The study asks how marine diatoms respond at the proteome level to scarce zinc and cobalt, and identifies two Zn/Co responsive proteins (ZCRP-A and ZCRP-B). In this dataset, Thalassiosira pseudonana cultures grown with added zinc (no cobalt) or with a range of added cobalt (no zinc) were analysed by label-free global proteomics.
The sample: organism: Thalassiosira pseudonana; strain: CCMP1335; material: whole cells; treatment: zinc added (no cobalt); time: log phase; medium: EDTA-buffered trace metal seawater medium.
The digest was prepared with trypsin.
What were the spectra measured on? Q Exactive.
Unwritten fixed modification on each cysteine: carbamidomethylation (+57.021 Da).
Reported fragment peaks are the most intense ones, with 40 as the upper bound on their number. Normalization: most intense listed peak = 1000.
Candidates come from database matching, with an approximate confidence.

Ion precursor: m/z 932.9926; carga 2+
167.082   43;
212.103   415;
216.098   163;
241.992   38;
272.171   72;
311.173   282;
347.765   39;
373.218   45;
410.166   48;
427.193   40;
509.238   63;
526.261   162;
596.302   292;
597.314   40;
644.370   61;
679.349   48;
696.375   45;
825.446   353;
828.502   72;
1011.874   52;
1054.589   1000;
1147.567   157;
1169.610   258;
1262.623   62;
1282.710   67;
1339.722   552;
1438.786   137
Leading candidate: TNPNVGLDPEALSLATPR (confidence 0.99)
Chemical formula: C80H133N23O28 | Monoisotopic mass: 1863.9690 Da | Bond coverage: 10 of 17
Fragment ions:
y2 272.171
y3 373.218
y6 644.370
y8 828.502
y10 1054.589
y11 1169.610
y12 1282.710
y13 1339.722
y14 1438.786
y16^2 825.446
b2 216.098
b4 427.193
b5 526.261
b7 696.375
b4-17 410.166
b5-17 509.238
b7-17 679.349
internal-NP 212.103
internal-PNV 311.173
internal-PNVGLD 596.302